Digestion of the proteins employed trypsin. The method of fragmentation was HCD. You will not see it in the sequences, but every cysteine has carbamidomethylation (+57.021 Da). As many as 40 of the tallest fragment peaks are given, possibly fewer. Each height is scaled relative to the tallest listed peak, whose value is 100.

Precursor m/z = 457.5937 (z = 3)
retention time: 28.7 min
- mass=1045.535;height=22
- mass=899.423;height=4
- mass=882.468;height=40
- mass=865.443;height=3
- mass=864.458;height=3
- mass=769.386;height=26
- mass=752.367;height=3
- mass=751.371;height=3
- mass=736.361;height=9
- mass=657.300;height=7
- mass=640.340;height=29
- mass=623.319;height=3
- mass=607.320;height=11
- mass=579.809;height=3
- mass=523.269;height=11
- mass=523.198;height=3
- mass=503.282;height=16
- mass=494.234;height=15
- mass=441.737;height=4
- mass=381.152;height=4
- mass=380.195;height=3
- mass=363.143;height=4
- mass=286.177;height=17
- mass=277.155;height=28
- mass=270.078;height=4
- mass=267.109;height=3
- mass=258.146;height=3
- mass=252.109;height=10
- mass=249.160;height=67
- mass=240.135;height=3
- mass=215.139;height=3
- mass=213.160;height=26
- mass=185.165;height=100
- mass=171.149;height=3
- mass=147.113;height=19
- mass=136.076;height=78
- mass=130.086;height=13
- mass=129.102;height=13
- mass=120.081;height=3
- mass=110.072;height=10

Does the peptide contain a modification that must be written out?
The answer is no.

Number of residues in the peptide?
Residue count: 11.

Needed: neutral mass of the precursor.
It is 1369.759 Da, since (m/z − 1.00728) × 3 gives that value.

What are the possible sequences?
LVLYLEHNLEK [99%]

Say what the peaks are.
a2 (185.165) | imm Y (136.076) | LY-CO internal (249.160) | y7 (882.468) | y5 (640.340) | LY internal (277.155) | b2 (213.160) | y6 (769.386) | y8 (1045.535) | y1 (147.113) | y4 (503.282) | LEHN internal (494.234) | y1-NH3 (130.086) | y1-H2O (129.102) | y8++ (523.269) | imm H (110.072) | HN internal (252.109) | y7++ (441.737) | EHN internal (381.152) | EHN-H2O internal (363.143) | y9++ (579.809) | EH internal (267.109) | y5-NH3 (623.319) | y2-H2O (258.146) | y6-H2O (751.371) | y7-NH3 (865.443) | y7-H2O (864.458) | LEH internal (380.195)

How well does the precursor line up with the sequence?
The theoretical m/z is 457.5941, which gives an error of -0.9 ppm.

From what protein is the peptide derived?
Prosaposin (Psap, Q61207), residues 448 to 458.

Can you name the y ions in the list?
y1, y4, y5, y6, y7, y8 and y9.